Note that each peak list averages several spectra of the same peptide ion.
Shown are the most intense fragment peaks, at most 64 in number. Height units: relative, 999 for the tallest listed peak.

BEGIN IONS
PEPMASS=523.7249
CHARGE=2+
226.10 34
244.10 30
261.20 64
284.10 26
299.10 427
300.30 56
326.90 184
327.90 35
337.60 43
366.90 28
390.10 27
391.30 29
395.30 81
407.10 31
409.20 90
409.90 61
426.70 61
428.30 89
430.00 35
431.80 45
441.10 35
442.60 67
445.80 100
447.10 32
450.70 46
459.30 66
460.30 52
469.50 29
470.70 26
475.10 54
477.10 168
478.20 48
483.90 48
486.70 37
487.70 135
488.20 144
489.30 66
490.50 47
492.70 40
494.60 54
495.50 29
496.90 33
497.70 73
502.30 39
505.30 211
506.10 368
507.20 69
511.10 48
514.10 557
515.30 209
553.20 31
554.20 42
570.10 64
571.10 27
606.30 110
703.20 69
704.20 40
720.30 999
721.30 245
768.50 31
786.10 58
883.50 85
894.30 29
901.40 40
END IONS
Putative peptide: YYNESENK (confidence 0.99)
Modified residues: none
Calculated mass: 1045.4353 Da
Intensity explained: 42%
Source protein: Putative leucine--tRNA ligase, cytoplasmic (lrs1, Q10490)
Protein positions: 982-989
Annotation:
244.10	y2-NH3
261.20	y2
299.10	a2
326.90	b2
390.10	y3
441.10	b3
459.30	y4-H2O
477.10	y4
478.20	y4 isotope
553.20	b4-NH3
570.10	b4
571.10	b4 isotope
606.30	y5
720.30	y6
721.30	y6 isotope
883.50	y7

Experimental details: Biological source: Schizosaccharomyces pombe. The peptide ions were fragmented by CID. Fragment m/z values are accurate only to about 0.5.